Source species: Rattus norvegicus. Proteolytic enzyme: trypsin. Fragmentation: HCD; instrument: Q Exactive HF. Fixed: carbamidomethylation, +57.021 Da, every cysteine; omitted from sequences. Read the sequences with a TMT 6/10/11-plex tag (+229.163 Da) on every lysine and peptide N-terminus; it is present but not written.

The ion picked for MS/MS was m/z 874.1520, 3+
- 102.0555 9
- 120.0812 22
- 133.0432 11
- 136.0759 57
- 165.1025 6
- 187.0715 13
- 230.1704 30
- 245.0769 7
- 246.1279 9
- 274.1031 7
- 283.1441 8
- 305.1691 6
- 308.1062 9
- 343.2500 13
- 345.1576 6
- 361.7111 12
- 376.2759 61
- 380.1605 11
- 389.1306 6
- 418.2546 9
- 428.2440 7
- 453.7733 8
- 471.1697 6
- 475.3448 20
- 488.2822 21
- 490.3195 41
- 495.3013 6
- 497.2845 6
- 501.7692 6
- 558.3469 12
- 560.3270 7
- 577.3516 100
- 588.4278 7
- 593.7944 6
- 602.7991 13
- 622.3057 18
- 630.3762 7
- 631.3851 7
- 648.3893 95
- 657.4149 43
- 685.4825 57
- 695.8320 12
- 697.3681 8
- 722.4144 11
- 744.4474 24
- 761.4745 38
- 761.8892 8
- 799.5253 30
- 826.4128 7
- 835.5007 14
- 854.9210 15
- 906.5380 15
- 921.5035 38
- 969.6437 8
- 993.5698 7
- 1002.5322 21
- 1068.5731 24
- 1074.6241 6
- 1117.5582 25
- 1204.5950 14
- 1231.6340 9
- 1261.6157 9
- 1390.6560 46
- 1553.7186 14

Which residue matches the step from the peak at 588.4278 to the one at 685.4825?
They sit 97.0547 apart, and that matches proline (P) (residue mass 97.0528).

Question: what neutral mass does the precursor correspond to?
The neutral mass is 2619.434 Da, from (m/z − 1.00728) × 3.

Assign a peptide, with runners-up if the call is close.
1. QHNILASVGEDEEGINPLVK (confidence 99%)

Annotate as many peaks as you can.
376.2759 [y1]; 475.3448 [y2]; 588.4278 [y3]; 685.4825 [y4]; 799.5253 [y5]; 305.1691 [b3²⁺]; 722.4144 [b4]; 361.7111 [b4²⁺]; 835.5007 [b5]; 418.2546 [b5²⁺]; 906.5380 [b6]; 453.7733 [b6²⁺]; 993.5698 [b7]; 497.2845 [b7²⁺]; 697.3681 [b11²⁺]; 761.8892 [b12²⁺]; 826.4128 [b13²⁺]; 854.9210 [b14²⁺]; 488.2822 [b7-H2O²⁺]; 1074.6241 [b8-H2O]; 102.0555 [immonium E]; 230.1704 [whole tag]
Probable second peptide in the scan: ITNVSEEDSGEYFCLASNK (3+, m/z 874.44): 490.3195 [y2]; 558.3469 [b3]; 577.3516 [y3]; 648.3893 [y4]; 657.4149 [b4]; 744.4474 [b5]; 761.4745 [y5]; 921.5035 [y6]; 1002.5322 [b7]; 1068.5731 [y7]; 1117.5582 [b8]; 1204.5950 [b9]; 1231.6340 [y8]; 1261.6157 [b10]; 1390.6560 [b11]; 1553.7186 [b12]